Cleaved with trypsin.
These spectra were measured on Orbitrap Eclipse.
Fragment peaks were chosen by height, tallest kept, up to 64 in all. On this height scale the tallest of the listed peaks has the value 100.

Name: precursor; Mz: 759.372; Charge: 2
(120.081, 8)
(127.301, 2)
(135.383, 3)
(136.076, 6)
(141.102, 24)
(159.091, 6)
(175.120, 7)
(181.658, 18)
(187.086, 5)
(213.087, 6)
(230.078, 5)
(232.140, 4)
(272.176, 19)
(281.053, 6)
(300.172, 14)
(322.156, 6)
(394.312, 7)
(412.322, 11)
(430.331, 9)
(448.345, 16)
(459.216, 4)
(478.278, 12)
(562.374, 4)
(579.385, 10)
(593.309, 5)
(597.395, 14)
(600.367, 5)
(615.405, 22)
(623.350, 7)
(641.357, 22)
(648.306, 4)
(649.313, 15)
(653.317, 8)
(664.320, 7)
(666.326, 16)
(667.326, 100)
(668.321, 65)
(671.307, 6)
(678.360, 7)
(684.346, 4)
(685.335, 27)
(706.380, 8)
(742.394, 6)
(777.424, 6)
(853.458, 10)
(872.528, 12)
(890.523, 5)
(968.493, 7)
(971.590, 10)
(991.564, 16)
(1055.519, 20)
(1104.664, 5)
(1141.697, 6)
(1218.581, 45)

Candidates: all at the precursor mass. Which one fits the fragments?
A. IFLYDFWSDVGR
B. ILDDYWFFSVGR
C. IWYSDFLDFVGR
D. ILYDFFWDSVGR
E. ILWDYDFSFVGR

Candidate C: IWYSDFLDFVGR. Per candidate, the matched b and y ions number 2 for A, 2 for B, 10 for C, 2 for D and 3 for E.

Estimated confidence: 0.99
Peak identities: [(120.081, "imm. F"), (136.076, "imm. Y"), (159.091, "imm. W"), (175.120, "y1"), (232.140, "y2"), (272.176, "a2"), (300.172, "b2"), (478.278, "y4"), (593.309, "y5"), (706.380, "y6"), (853.458, "y7"), (968.493, "y8"), (1055.519, "y9"), (1218.581, "y10")]